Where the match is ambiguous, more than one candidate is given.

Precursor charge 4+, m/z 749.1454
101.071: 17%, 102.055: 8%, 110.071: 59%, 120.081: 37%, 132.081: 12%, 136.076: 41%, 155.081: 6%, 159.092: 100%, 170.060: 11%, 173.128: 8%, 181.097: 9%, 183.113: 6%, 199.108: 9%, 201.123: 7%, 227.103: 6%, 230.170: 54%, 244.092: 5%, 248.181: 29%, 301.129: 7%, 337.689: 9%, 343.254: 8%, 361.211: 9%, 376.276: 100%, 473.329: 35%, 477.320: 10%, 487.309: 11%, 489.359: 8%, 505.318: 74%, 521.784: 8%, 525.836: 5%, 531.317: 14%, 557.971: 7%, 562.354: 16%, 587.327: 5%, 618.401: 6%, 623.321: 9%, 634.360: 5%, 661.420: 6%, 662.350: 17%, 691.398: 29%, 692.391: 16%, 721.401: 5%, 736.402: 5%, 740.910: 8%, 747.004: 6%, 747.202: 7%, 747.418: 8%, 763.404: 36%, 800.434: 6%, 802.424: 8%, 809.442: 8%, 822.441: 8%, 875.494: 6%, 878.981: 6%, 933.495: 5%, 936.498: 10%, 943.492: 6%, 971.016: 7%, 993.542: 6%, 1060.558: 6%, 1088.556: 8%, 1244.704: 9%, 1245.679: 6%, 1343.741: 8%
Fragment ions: {"W immonium": 159.092, "y1": 376.276, "y2": 505.318, "H immonium": 110.071, "whole tag": 230.170, "Y immonium": 136.076, "b5": 763.404, "y3": 691.398, "Q immonium": 101.071, "b4": 662.350, "b3": 531.317, "y2-H2O": 487.309, "b15++": 936.498, "int TP": 199.108, "b1": 361.211, "b10": 1244.704, "int TP-H2O": 181.097, "y3-NH3++": 337.689, "y4-NH3": 802.424, "b12++": 740.910, "b11": 1343.741, "int TV-CO": 173.128, "b13++": 822.441, "E immonium": 102.055, "b16-H2O++": 971.016, "int HY": 301.129, "int TV": 201.123, "b7-H2O": 943.492, "b8": 1060.558, "int TV-H2O": 183.113, "b14++": 878.981, "a4": 634.360, "int DQ": 244.092}
Assignment: [TMT6plex]-MIGMTPTVIAVHYLDSTDQWEK[TMT6plex]
Reliability: very strong, 99%
Runners-up: nothing close
Modifications: a TMT 6/10/11-plex tag on the N-terminus and a TMT 6/10/11-plex tag on K22; Molecular formula: C129[13C]8H215N29[15N]2O39S2; Precursor mass error: +2.7 ppm; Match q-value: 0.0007; Observed mass: 2992.552 Da

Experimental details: Origin (species): Bos taurus. Sample details: material: serum; time: 12-24 h after calving; mixed groups: retained placenta and physiologic puerperium samples plus pooled internal standard. Proteolysis was carried out with trypsin. Instrument used: Q Exactive.